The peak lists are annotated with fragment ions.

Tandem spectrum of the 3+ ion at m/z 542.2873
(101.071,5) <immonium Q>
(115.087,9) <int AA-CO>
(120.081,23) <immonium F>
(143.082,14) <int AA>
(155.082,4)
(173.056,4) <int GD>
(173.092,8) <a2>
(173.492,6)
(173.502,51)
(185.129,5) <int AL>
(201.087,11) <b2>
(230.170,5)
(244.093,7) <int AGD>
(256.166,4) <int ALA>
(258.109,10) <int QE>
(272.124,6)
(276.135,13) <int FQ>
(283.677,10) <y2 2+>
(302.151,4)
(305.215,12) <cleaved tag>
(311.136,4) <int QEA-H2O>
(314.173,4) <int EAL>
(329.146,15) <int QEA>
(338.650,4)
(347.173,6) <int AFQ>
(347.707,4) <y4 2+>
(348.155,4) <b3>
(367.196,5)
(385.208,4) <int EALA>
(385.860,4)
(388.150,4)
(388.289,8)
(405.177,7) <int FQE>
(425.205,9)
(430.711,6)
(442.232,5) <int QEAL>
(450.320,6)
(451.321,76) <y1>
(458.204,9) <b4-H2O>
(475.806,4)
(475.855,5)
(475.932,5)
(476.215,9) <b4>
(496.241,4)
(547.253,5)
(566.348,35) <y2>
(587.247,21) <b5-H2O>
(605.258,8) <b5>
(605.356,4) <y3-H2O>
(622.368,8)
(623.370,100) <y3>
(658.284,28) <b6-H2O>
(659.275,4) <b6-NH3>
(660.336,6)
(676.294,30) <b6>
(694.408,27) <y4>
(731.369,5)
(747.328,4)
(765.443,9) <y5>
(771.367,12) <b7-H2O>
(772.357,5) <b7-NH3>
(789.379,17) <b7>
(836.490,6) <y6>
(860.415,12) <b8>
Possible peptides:
1. EAFQEALAAAGDK[TMTpro]: 99%
Modified residues: a TMTpro tag on K13 | Elemental formula: C65[13C]7H114N16[15N]2O24 | Mass error: -1.7 ppm | Intensity explained: 78% | Cleavages seen: 11 of 12 | Protein: Thioredoxin (Txn, P10639) | Location: 9-21

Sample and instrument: Sample organism: Mus musculus. Peptides were generated by digestion with trypsin. Mass spectrometer Orbitrap Fusion, fragmentation HCD.